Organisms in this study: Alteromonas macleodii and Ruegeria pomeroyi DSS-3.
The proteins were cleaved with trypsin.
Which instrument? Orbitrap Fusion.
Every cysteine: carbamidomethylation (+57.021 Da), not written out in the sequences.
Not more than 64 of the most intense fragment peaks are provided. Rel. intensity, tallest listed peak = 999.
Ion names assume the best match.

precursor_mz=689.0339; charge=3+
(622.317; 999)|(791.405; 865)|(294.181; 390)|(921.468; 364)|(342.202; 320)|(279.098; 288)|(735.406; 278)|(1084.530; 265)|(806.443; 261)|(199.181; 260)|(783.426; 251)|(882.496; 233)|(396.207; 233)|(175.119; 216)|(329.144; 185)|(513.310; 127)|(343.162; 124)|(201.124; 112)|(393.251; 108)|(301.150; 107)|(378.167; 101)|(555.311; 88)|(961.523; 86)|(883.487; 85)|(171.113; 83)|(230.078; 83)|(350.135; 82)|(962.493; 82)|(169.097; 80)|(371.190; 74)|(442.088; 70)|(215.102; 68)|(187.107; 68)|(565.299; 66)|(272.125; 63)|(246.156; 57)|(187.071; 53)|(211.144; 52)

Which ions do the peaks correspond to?
ion	m/z
y2	294.18
y3	393.25
y5	565.30
y6	622.32
y7	735.41
y8	806.44
y9	921.47
y10	1084.53
b3	342.20
b8	783.43
b9	882.50
a2	199.18
internal LG	171.11
internal DA	187.07
internal VD-CO	187.11
internal VD	215.10
internal GGD	230.08
internal GVD	272.13
internal YD	279.10
internal GGVD	329.14
internal DLGG	343.16
internal YDA	350.14
internal GVDV	371.19
internal VYD	378.17

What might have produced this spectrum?
LLDLGGVDVVYDAIGGDVFK
Estimated confidence: high

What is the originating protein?
Oxidoreductase, zinc-binding dehydrogenase family (SPO2960, Q5LP88, Ruegeria pomeroyi), residues 197 to 216.